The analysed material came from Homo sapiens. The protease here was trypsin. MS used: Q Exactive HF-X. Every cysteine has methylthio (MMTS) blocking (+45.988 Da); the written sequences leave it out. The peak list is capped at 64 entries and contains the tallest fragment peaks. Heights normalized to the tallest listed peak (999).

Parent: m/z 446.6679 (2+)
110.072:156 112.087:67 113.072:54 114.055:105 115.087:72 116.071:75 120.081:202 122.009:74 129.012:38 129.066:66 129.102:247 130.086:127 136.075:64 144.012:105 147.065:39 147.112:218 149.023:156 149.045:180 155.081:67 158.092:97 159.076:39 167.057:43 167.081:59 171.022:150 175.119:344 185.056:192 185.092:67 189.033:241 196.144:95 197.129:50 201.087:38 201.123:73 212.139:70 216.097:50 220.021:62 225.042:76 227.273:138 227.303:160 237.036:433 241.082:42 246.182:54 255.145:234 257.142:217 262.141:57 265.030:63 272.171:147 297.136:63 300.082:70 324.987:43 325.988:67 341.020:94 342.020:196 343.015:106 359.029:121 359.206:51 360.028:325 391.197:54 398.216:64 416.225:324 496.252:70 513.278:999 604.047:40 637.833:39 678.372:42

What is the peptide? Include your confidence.
#1 DCDPGSPR 99%

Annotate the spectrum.
112.087 (immonium R-17), 158.092 (y1-17), 175.119 (y1), 237.036 (a2), 255.145 (y2-17), 257.142 (y5^2+), 265.030 (b2), 272.171 (y2), 359.206 (y3), 398.216 (y4-18), 416.225 (y4), 496.252 (y5-17), 513.278 (y5)

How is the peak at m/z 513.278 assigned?
The ion observed at m/z 513.278 is y5. It represents the last 5 residues (PGSPR), charge 1+.